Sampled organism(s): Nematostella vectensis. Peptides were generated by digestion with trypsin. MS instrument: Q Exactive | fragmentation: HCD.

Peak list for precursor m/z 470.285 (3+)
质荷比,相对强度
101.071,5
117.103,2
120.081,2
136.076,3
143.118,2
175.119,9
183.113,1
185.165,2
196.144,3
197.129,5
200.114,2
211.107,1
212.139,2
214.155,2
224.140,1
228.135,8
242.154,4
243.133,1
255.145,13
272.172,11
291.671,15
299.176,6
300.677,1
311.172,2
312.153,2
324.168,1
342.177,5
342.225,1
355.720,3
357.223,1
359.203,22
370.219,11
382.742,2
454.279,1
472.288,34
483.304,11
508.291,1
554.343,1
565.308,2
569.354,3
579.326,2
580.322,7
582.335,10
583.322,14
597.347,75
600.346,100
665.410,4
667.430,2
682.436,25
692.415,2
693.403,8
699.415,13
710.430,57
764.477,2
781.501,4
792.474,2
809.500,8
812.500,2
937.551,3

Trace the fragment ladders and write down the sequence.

With m/z 470.285 and charge 3+, the precursor has a neutral mass of 1407.833 Da.

Series: y; read from: C-terminus; start: water plus a proton (19.018):
y1 175.119: +156.101 = R
y2 272.172: +97.053 = P
y3 359.203: +87.031 = S
y4 472.288: +113.085 = L/I
y5 600.346: +128.058 = Q
y6 699.415: +99.069 = V
y7 812.500: +113.085 = L/I
What remains between the final y ion and the whole peptide (MH+)? 596.34 = a stretch that the mass alone does not identify

Take a proton (1.007) as the start and read the b series from the N-terminus:
b ion 200.114: +199.107 = a gap that could be A + Q
b ion 370.219: +170.105 = a gap that could be A + V, or G + L/I
b ion 483.304: +113.085 = L/I
b ion 597.347: +114.043 = N
b ion 710.430: +113.083 = L/I
b ion 809.500: +99.070 = V
b ion 937.551: +128.051 = Q

These singly charged ions give only part of the sequence: [199.107 Da][170.105 Da]LNLVQLSPR. I and L are not distinguished.

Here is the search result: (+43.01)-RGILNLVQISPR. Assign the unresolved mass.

(+43.01)-R weighs 199.107, for the gap of 199.107.
GI weighs 170.106, for the gap of 170.105.
The whole peptide comes to 1407.831 Da, against 1407.833 measured.

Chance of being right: 0.85
Assignments:
175.119 y1
272.172 y2
359.203 y3
472.288 y4
600.346 y5
300.677 y5++
699.415 y6
812.500 y7
200.114 b1
370.219 b3
483.304 b4
242.154 b4++
597.347 b5
299.176 b5++
710.430 b6
355.720 b6++
809.500 b7
937.551 b8
255.145 y2-NH3
342.177 y3-NH3
454.279 y4-H2O
228.135 y4-NH3++
582.335 y5-H2O
583.322 y5-NH3
291.671 y5-H2O++
580.322 b5-NH3
692.415 b6-H2O
693.403 b6-NH3
792.474 b7-NH3
342.225 a3
569.354 a5
682.436 a6
781.501 a7
101.071 imm(Q)